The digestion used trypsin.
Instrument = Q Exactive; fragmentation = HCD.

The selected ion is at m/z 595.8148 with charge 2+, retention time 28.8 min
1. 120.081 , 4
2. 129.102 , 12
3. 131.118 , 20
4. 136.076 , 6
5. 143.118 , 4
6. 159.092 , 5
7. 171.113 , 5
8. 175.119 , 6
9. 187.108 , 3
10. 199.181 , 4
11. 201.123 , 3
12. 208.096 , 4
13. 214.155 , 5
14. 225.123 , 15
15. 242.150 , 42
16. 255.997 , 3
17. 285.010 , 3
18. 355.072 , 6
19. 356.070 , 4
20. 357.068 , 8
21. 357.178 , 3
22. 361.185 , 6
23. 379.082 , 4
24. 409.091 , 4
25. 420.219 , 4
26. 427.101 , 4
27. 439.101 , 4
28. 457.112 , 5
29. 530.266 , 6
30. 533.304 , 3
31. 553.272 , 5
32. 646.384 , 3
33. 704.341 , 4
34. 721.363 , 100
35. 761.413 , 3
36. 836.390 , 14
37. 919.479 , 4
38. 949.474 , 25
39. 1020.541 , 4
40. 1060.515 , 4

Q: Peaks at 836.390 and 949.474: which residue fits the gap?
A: The gap is 113.084, which matches leucine or isoleucine (L/I), residue mass 113.084.

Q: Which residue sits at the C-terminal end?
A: It is arginine (R).

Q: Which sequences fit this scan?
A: IQLDPATYNR
Reliability: confident

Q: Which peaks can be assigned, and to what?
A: 175.119 -> y1 | 553.272 -> y4 | 721.363 -> y6 | 361.185 -> y6++ | 836.390 -> y7 | 949.474 -> y8 | 242.150 -> b2 | 704.341 -> y6-NH3 | 1060.515 -> y9-NH3 | 530.266 -> y9-H2O++ | 225.123 -> b2-NH3 | 214.155 -> a2 | 357.178 -> int. QLD | 136.076 -> imm(Y)

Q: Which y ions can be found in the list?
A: y1, y4, y6, y7 and y8.

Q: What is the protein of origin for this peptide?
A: Mitochondrial phosphate carrier protein (VDGE_07705, A0A444S4T3), residues 102 to 111 (other genes whose proteins hold it: 1).